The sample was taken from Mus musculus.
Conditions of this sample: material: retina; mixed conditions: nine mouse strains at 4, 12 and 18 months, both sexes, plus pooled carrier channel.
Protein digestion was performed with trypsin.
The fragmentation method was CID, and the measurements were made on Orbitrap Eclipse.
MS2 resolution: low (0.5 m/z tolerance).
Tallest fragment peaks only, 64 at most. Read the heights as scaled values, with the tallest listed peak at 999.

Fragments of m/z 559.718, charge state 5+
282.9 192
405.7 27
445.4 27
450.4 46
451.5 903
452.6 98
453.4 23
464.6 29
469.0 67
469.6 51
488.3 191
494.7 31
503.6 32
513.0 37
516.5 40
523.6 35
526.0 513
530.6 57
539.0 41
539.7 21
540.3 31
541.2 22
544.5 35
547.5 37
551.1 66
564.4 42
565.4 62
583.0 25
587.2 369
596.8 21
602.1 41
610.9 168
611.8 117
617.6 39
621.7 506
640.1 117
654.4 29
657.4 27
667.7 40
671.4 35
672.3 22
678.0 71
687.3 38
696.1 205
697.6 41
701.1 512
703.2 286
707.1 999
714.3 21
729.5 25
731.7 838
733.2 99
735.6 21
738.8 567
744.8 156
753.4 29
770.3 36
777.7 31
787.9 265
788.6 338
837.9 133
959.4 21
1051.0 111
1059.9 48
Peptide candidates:
  (tmtpro)-VGSHITGGDIYGIVNENSLIK(tmtpro) (prob. 0.99)
Modified residues: a TMTpro tag on the N-terminus and a TMTpro tag on K21 | From protein: V-type proton ATPase catalytic subunit A (Atp6v1a, P50516) | Protein positions: 143-163 | Order not shown by the fragments: V1-I10, N15-L19
Peaks accounted for:
y2++: 282.9
y1+: 451.5
y1+ isotope: 452.6
y2+: 564.4
y8++: 610.9
b10++: 621.7
y10++: 696.1
b11++: 703.2
b12++: 731.7
y11++: 777.7
b13++: 787.9
b14++: 837.9
b18-NH3++ or b18-H2O++: 1051.0